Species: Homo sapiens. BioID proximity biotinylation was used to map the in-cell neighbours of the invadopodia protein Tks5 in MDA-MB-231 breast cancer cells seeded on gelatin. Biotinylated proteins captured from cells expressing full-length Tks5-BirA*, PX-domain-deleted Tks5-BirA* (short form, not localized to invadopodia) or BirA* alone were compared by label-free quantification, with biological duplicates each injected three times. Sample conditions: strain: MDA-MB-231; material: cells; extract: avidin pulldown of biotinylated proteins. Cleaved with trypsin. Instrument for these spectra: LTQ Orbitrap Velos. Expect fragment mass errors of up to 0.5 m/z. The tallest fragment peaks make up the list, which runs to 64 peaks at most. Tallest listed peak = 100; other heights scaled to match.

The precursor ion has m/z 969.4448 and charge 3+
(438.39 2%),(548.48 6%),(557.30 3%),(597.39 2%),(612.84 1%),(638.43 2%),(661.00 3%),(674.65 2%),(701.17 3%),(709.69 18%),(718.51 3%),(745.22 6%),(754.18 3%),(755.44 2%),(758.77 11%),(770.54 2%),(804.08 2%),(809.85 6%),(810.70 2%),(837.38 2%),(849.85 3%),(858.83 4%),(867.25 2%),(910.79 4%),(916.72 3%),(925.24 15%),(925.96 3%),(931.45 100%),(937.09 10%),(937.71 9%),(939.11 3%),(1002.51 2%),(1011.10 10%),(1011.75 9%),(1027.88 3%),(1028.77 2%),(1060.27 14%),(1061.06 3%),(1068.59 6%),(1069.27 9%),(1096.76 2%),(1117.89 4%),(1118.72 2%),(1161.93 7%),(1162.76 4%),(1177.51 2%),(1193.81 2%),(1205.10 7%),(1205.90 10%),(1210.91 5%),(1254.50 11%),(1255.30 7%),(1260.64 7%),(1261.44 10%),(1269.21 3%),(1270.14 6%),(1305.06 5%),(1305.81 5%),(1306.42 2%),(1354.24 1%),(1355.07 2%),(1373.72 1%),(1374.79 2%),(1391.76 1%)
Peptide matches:
1. QATVSWDSGGSDEAPPKPSRPGYPS[Phospho]PR 0.85
2. QATVSWDSGGSDEAPPKPS[Phospho]RPGYPSPR 0.10
Too few site-determining ions to place the modification firmly.
Elemental formula: C122H185N36O45P; Theoretical neutral mass: 2905.3032 Da; Backbone bonds with an ion: 3 of 26; Source protein: Focal adhesion kinase 1 (PTK2, Q05397); Residues: 698-724; Taxon: Homo sapiens; Residues the ladder does not order: Q1-D7, S8-A14, P15-K17, P18-R27
Peak assignments for the leading candidate: 597.39 = y10 2+ | 758.77 = y13 2+ | 1060.27 = y20 2+ | 755.44 = y7-H3PO4 | 548.48 = y10-H3PO4 2+ | 939.11 = y18-H3PO4 2+ | 1011.10 = y20-H3PO4 2+ | 1068.59 = y21-H3PO4 2+ | 1205.10 = y23-H3PO4 2+ | 1305.06 = y25-H3PO4 2+ | 1269.21 = b25-H3PO4 2+ | 709.69 = y13-H3PO4 2+ or y12 2+ | 1254.50 = y23 2+ or y24-H3PO4 2+ | 937.09 = precursor-H3PO4 3+